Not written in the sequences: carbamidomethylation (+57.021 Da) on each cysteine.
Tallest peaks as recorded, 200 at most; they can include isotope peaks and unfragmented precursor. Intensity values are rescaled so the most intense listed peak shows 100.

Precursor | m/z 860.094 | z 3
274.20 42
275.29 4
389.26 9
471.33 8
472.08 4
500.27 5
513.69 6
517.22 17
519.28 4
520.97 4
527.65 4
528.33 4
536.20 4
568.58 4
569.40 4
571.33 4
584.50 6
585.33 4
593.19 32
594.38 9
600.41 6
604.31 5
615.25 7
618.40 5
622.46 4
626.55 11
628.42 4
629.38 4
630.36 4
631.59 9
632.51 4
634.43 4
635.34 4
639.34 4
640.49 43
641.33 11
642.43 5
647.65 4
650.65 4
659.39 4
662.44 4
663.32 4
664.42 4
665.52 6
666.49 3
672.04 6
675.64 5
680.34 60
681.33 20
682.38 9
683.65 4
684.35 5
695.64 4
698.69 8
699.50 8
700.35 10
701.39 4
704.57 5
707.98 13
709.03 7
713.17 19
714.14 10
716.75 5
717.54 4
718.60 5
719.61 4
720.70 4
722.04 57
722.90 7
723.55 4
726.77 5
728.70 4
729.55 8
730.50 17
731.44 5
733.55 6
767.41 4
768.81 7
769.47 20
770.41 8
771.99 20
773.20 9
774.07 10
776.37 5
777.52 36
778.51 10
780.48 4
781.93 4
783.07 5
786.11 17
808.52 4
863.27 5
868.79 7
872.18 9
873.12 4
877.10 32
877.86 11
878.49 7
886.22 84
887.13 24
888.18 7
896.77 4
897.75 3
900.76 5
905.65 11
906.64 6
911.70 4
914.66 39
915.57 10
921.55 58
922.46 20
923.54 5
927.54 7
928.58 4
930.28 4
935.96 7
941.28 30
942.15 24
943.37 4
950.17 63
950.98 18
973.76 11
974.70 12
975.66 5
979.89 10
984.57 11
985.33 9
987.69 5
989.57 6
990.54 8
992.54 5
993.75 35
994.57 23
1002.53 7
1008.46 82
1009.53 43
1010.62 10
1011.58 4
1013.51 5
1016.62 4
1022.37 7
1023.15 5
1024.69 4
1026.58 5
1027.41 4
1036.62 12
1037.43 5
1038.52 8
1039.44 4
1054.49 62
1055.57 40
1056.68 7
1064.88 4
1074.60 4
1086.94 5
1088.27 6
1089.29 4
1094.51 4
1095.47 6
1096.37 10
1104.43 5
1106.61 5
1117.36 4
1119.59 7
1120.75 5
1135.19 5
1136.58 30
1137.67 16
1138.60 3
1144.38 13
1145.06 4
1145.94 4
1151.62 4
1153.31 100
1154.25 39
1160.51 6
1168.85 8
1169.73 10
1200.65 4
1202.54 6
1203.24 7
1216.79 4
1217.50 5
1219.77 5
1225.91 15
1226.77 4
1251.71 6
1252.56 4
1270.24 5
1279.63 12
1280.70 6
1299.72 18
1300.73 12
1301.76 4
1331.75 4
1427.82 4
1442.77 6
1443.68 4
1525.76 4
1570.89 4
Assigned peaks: 274.20: y2+; 389.26: y3+; 536.20: y4+; 593.19: y5+; 680.34: y6+; 921.55: y9+; 1008.46: y10+; 1136.58: y11+; 1299.72: y12+; 877.10: y16++; 1225.91: y22++; 769.47: b6+; 471.33: b8++; 1054.49: b9+; 1151.62: b10+; 1279.63: b11+; 640.49: b11++; 1442.77: b12+; 722.04: b12++; 1570.89: b13+; 786.11: b13++; 886.22: b15++; 914.66: b16++; 950.17: b17++; 993.75: b18++; 1153.31: b21++; 990.54: y10-H2O+; 1038.52: y19-H2O++; 1036.62: b9-H2O+; 984.57: b18-H2O++; 905.65: y17++ or b16-H2O++; 941.28: b8+ or b17-H2O++; 594.38: y5+ isotope; 681.33: y6+ isotope; 770.41: b6+ isotope; 922.46: y9+ isotope; 1009.53: y10+ isotope; 1037.43: b9-H2O+ isotope; 1055.57: b9+ isotope; 1137.67: y11+ isotope; 1280.70: b11+ isotope; 1300.73: y12+ isotope; 1443.68: b12+ isotope
Interpretation: KLENFHGDLPQYQSLGASGFDVR
Confidence in the match: 0.99
Next best: -
Modified residues: none
Calculated mass: 2577.2612 Da
Bonds covered: 17 of 22
From protein: Deoxyuridine 5'-triphosphate nucleotidohydrolase (dut, P61906)
Taxon: Bdellovibrio bacteriovorus
Observed mass: 2577.260 Da
Order not shown by the fragments: L2-H6, V22-R23

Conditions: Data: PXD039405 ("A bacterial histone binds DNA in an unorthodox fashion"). Experimental condition: organism: Bdellovibrio bacteriovorus; material: cells; extract: sucrose gradient top fraction (soluble cytosolic proteins); method: LTQ Orbitrap Velos, CID, 120 min stepped gradient. The peptides come from proteins digested with trypsin. Peptides were fragmented with CID. Fragments were measured at unit resolution, so match them within 0.5 m/z.